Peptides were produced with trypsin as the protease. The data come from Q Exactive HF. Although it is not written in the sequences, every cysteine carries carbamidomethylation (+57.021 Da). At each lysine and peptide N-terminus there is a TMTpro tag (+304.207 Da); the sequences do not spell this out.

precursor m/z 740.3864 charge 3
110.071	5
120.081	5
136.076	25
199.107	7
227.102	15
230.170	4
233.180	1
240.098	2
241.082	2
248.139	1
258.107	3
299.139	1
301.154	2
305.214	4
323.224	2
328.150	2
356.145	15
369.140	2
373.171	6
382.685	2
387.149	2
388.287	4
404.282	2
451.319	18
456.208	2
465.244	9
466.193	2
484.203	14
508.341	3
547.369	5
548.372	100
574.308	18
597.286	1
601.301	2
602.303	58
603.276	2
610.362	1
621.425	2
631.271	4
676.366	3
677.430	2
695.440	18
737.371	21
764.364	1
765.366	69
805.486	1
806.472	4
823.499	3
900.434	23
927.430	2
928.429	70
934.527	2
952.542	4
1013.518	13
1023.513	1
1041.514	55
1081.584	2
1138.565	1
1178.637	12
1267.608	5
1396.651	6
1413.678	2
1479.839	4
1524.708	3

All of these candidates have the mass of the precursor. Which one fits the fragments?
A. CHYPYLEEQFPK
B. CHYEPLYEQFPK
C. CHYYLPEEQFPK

The peptide is CHYYLPEEQFPK (C). Matching the b and y ions to the spectrum gives 13 for A, 11 for B and 16 for C.

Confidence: 99%
Peaks accounted for: 548.37: y2, 928.43: b4, 765.37: b3, 602.30: b2, 1041.51: b5, 136.08: Imm-Y, 900.43: a4, 737.37: a3, 695.44: y3, 451.32: y1, 574.31: a2, 356.15: internal-PEE, 227.10: internal-PE, 484.20: internal-PEEQ, 1013.52: a5, 1178.64: y7, 465.24: b1, 199.11: internal-PE-CO, 1396.65: b8, 110.07: Imm-H, 120.08: Imm-F, 1267.61: b7, 806.47: y4-NH3, 305.21: whole tag, 952.54: y5, 631.27: internal-PEEQF, 823.50: y4, 258.11: internal-EQ, 1524.71: b9, 934.53: y5-H2O, 369.14: internal-EEQ-H2O, 1081.58: y6, 387.15: internal-EEQ, 240.10: internal-EQ-H2O, 677.43: y3-H2O, 805.49: y4-H2O, 1138.57: b6